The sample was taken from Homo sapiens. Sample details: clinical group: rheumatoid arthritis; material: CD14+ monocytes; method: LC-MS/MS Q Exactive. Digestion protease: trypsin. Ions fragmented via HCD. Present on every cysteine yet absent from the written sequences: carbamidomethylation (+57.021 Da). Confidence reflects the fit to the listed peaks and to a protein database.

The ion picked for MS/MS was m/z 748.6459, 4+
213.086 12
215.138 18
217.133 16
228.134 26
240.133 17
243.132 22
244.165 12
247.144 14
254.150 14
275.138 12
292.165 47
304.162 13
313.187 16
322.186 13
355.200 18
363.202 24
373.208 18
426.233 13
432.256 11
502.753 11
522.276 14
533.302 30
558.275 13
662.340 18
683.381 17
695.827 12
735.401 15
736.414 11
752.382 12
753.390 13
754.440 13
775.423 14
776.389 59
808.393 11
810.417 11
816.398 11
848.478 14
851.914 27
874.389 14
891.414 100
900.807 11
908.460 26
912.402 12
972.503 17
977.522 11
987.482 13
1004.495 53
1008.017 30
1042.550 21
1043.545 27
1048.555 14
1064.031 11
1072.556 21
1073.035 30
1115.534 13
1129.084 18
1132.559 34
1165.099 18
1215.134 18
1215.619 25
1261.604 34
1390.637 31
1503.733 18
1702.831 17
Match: YKASITALEAKIAQLEEQLDNETKER (0.99)
Molecular formula: C129H215N35O46
Monoisotopic mass: 2990.5560 Da
Error: -0.5 ppm
Explained intensity: 72%
Backbone bonds with an ion: 21 of 25
Source protein: Myosin-9 (MYH9, P35579)
Peak annotations:
891.414	y7
776.389	y6
1004.495	y8
292.165	b2
1132.559	y9
1261.604	y10
1390.637	y11
533.302	y4
1008.017	y17++
851.914	y14++
908.460	y15++
363.202	b3
243.132	int(LE)
1072.556	y18++
1042.550	b19-NH3++
215.138	int(IT)
1215.134	y21++
373.208	int(ASIT)
1129.084	y19++
1503.733	y12
662.340	y5
1702.831	y14
972.503	y16++
313.187	int(IAQ)
735.401	b7
874.389	y7-NH3
848.478	b8
1048.555	b10
558.275	y9-NH3++
987.482	y8-NH3
1115.534	y9-NH3
304.162	y2
275.138	b2-NH3
695.827	y11++
816.398	y13++
977.522	b9
1064.031	y18-NH3++
502.753	y8++
900.807	y24+++
432.256	y3
736.414	b14-NH3++
810.417	y21+++